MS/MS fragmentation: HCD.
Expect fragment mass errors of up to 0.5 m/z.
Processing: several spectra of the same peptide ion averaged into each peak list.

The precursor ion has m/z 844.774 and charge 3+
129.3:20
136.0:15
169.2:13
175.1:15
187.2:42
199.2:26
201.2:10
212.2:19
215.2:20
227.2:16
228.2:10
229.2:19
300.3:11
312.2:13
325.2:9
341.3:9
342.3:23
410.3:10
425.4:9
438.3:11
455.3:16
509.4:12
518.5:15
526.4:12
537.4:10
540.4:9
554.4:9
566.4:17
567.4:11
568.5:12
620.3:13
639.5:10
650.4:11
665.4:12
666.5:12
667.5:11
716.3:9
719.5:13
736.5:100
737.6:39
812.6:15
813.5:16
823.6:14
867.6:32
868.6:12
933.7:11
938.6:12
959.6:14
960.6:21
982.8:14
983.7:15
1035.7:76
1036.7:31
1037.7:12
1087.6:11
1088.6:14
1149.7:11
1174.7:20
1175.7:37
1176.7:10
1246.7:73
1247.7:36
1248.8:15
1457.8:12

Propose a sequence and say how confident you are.
ILNNLVTEM(ox)NQPNPAMPLTLHR
Conf.: very high, 99%
Runners-up: none in contention

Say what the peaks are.
y1 (175.1); a2 (199.2); b2 (227.2); y2 (312.2); b3 (341.3); y3 (425.4); b4-NH3 (438.3); b4 (455.3); y4-NH3 (509.4); y9^2 (518.5); y4 (526.4); b5 (568.5); y5 or a6 (639.5); b6-NH3 (650.4); y6-NH3 (719.5); y6 (736.5); y6 isotope (737.6); y7 (867.6); y7 isotope (868.6); y16^2 (933.7); y8 (938.6); y9 (1035.7); y9 isotope (1036.7); y19-H2O^2 (1087.6); y10 (1149.7); y11 (1246.7); y11 isotope (1247.7)

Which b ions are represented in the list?
b2, b3, b4 and b5.